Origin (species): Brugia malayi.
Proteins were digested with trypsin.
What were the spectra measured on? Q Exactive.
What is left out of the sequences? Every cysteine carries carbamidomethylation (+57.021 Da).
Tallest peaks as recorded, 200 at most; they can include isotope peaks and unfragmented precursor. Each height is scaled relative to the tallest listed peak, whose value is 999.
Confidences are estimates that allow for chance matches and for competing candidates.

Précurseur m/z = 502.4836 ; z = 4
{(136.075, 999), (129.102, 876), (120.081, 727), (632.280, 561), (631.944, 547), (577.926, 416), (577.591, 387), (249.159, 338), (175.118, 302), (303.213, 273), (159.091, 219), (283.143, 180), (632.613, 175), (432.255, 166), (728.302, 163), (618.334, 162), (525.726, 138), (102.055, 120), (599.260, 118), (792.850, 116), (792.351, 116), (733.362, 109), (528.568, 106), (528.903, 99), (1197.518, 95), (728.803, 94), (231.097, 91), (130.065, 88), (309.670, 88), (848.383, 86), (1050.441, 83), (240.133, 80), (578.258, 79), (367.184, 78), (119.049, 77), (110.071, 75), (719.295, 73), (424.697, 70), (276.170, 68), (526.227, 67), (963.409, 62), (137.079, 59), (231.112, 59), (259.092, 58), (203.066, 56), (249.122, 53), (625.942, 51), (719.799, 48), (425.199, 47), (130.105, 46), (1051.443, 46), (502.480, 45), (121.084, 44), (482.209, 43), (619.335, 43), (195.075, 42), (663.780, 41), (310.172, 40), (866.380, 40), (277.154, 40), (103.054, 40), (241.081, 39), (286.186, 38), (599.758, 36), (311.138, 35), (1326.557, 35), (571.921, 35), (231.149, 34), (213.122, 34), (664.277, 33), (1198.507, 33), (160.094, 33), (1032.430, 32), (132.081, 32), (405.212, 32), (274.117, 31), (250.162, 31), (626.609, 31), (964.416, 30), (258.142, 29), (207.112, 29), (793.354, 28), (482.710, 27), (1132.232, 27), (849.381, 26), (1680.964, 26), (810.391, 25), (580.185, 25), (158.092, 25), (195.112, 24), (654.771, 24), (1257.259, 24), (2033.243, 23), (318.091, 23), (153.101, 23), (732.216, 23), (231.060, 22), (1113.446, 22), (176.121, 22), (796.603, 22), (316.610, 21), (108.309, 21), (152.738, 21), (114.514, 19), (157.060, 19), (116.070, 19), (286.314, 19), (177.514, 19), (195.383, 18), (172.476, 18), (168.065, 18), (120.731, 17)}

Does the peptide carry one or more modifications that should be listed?
No.

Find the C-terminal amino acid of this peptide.
R, arginine.

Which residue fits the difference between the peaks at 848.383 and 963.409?
The difference is 115.026, which corresponds to aspartate (D), residue mass 115.027.

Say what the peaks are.
y1+ 175.12 | y2+ 303.21 | y3+ 432.26 | y4+ 618.33 | y4++ 309.67 | y5+ 733.36 | y5++ 367.18 | y6+ 848.38 | y6++ 424.70 | y7+ 963.41 | y7++ 482.21 | y8+ 1050.44 | y8++ 525.73 | y9+ 1197.52 | y9++ 599.26 | y10+ 1326.56 | y10++ 663.78 | y11++ 728.30 | y12++ 792.35 | y12+++ 528.57 | y13+++ 577.59 | y14+++ 631.94 | b2+ 277.15 | y1-NH3+ 158.09 | y2-NH3+ 286.19 | y8-H2O+ 1032.43 | y10-H2O++ 654.77 | y11-H2O++ 719.30 | a2+ 249.16 | prec++++ 502.48 | internal SD 203.07 | internal DD 231.06 | internal EE-CO 231.10 | internal KE-H2O 240.13 | internal EE-H2O 241.08 | internal KE 258.14 | internal EE 259.09 | internal FK 276.17 | internal YF-CO 283.14 | internal YF 311.14 | internal SDD 318.09 | internal FKE 405.21 | Imm-E 102.06 | Imm-F 120.08 | Imm-Y 136.08 | Imm-W 159.09 | Imm-F isotope 121.08 | Imm-Y isotope 137.08 | Imm-W isotope 160.09 | y1+ isotope 176.12 | a2+ isotope 250.16 | y4++ isotope 310.17 | y6++ isotope 425.20 | y7++ isotope 482.71 | y8++ isotope 526.23 | y12+++ isotope 528.90 | y13+++ isotope 577.93 | y13+++ 2nd isotope 578.26 | y9++ isotope 599.76 | y4+ isotope 619.34 | y14+++ isotope 632.28 | y14+++ 2nd isotope 632.61 | y10++ isotope 664.28 | y11-H2O++ isotope 719.80 | y11++ isotope 728.80 | y12++ isotope 792.85 | y12++ 2nd isotope 793.35 | y6+ isotope 849.38 | y7+ isotope 964.42 | y8+ isotope 1051.44

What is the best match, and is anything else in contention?
IYFKEEFSDDDWEKR (99%)

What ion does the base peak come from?
The peak at m/z 136.075 is the ion Imm-Y, which here means the immonium ion of tyrosine.

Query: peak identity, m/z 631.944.
Identity of m/z 631.944: y14+++ - the last 14 residues (YFKEEFSDDDWEKR), charge 3+.

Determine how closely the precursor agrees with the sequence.
Error in ppm: -0.2 (calculated m/z 502.4837).